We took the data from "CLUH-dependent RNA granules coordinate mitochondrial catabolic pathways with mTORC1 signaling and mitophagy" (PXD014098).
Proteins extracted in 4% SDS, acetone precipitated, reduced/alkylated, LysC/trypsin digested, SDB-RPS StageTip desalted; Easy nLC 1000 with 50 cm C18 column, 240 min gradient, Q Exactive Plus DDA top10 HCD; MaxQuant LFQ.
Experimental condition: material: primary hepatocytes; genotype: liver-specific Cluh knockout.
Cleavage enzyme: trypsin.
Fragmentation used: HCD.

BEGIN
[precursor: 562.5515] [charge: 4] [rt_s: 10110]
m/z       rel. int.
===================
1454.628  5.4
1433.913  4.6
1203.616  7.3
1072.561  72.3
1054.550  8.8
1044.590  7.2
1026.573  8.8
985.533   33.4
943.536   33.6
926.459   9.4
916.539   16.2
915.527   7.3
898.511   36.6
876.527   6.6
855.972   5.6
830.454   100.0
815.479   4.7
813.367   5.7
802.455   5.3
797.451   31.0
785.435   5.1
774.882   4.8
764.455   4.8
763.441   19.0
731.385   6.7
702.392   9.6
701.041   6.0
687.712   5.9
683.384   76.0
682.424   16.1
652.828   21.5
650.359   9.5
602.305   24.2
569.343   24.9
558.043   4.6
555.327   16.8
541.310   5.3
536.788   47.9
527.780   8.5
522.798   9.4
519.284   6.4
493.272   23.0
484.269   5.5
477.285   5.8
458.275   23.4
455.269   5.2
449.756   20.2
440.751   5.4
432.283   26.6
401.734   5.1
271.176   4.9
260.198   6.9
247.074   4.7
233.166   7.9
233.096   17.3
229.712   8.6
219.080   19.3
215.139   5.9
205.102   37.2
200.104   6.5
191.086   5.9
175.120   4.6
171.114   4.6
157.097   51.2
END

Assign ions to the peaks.
int. AV (171.114), int. MS-CO (191.086), b3 (200.104), int. TM-CO (205.102), int. LT (215.139), int. MS (219.080), int. TM (233.096), y2 (260.198), y4 (432.283), y8-H2O 2+ (440.751), y8 2+ (449.756), b5 (455.269), y9-H2O 2+ (484.269), y9 2+ (493.272), b10 2+ (522.798), y10-H2O 2+ (527.780), y10 2+ (536.788), prec-H2O 4+ (558.043), y5 (569.343), y11 2+ (602.305), y12 2+ (652.828), y6 (682.424), b7 (683.384), b20 3+ (701.041), b15-NH3 2+ (774.882), y7 (797.451), b8 (830.454), y8 (898.511), b9 (943.536), y9 (985.533), b10-H2O (1026.573), b10 (1044.590), y10-H2O (1054.550), y10 (1072.561), y11 (1203.616)

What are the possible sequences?
GAAVRLDFLTMSSTDLHTALK
Reliability: 0.99

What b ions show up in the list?
b3, b5, b7, b8, b9, b10 and b20.